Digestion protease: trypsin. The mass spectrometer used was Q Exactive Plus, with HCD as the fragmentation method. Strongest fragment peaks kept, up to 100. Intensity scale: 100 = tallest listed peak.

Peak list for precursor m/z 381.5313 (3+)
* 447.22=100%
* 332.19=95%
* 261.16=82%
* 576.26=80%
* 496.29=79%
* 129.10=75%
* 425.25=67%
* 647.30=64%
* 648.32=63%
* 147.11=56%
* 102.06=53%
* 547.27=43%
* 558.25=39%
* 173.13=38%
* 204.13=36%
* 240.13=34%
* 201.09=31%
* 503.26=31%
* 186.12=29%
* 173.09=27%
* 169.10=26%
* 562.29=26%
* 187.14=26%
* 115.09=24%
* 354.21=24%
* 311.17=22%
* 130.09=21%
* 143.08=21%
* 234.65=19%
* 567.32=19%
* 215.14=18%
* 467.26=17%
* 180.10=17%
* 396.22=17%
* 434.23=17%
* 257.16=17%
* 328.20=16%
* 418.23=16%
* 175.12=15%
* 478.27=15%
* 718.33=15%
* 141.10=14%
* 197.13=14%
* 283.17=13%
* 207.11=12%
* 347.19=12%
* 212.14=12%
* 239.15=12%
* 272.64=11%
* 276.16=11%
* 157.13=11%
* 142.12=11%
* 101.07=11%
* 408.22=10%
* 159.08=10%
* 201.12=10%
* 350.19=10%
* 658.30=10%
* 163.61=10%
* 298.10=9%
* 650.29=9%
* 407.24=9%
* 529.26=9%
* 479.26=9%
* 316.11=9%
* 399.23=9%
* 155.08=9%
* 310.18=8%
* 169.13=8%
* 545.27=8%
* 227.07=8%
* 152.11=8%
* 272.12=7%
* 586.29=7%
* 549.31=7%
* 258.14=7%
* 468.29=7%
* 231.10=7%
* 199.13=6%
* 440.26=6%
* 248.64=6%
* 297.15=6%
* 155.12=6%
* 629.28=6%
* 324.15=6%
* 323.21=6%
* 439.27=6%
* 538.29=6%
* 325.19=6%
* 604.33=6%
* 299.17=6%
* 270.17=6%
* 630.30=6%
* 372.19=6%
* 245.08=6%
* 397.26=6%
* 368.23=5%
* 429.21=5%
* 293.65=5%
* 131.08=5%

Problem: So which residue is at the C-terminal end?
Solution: K, lysine.

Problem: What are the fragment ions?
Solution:
* 147.11 = y1+
* 204.13 = y2+
* 261.16 = y3+
* 131.08 = y3++
* 332.19 = y4+
* 447.22 = y5+
* 576.26 = y6+
* 647.30 = y7+
* 324.15 = y7++
* 718.33 = y8+
* 186.12 = b2+
* 257.16 = b3+
* 354.21 = b4+
* 425.25 = b5+
* 496.29 = b6+
* 248.64 = b6++
* 567.32 = b7+
* 129.10 = y1-H2O+
* 130.09 = y1-NH3+
* 429.21 = y5-H2O+
* 558.25 = y6-H2O+
* 629.28 = y7-H2O+
* 169.10 = b2-NH3+
* 239.15 = b3-H2O+
* 240.13 = b3-NH3+
* 407.24 = b5-H2O+
* 408.22 = b5-NH3+
* 478.27 = b6-H2O+
* 479.26 = b6-NH3+
* 549.31 = b7-H2O+
* 397.26 = a5+
* 468.29 = a6+
* 115.09 = internal-AA-CO
* 143.08 = internal-AA
* 173.09 = internal-AE-CO
* 201.09 = internal-AE
* 227.07 = internal-ED-H2O
* 245.08 = internal-ED
* 272.12 = internal-AAE
* 298.10 = internal-AED-H2O
* 311.17 = internal-APAA
* 316.11 = internal-AED
* 368.23 = internal-KAPA
* 102.06 = immonium E

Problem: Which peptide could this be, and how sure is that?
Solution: GKAPAAAEDAGGK
Match confidence: almost certain, 99%
Competing matches: none found
Likely co-fragmented peptide: LTEAAEK [z=2] - b2+ 215.14, y2+ 276.16, y3+ 347.19, y4+ 418.23, y5+ 547.27, y6+ 648.32